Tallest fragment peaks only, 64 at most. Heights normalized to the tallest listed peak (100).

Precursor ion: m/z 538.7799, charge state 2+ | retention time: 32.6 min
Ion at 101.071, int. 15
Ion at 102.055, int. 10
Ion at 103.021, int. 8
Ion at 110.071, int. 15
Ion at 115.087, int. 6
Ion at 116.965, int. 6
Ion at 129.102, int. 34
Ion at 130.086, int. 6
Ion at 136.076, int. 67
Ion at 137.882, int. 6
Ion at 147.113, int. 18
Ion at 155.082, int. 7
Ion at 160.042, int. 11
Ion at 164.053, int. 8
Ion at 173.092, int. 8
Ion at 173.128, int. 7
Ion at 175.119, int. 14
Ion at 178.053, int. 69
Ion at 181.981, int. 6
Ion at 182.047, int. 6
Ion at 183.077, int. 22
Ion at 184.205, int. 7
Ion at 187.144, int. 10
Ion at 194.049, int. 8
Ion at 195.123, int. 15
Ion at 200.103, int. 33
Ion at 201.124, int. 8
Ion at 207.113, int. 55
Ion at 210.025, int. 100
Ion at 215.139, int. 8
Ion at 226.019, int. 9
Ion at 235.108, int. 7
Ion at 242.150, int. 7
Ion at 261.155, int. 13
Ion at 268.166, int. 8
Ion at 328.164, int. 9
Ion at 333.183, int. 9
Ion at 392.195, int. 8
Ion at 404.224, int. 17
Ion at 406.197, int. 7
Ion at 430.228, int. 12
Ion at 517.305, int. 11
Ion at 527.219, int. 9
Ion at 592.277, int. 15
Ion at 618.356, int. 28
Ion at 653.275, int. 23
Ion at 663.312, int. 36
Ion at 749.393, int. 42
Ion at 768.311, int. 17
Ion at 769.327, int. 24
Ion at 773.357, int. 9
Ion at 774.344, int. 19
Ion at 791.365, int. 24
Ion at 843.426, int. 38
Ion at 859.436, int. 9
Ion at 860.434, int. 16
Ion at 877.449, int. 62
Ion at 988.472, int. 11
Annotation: y1 +R at 175.119, y3 +AS at 333.183, y4 +A at 404.224, y5 +L at 517.305, y6 +T at 618.356, y7 +M at 749.393, y8 +Q at 877.449, b2 +AQ at 200.103, b3 +Q at 328.164, y8-H2O at 859.436, y8-NH3 at 860.434, y8-H2O++ at 430.228, y9-NH3 at 988.472, b2-NH3 at 183.077, Imm-Q at 101.071
Sequence: AQQMTLAASR
Confidence in the match: 99%
PTMs: none; Formula: C43H77N15O15S; Bonds covered: 7 of 9; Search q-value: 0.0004; Observed mass: 1075.545 Da; Stretches of unproven order: A1-Q2, A8-S9

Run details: The digest was prepared with trypsin. The instrument in this experiment was Q Exactive; ions were fragmented by HCD.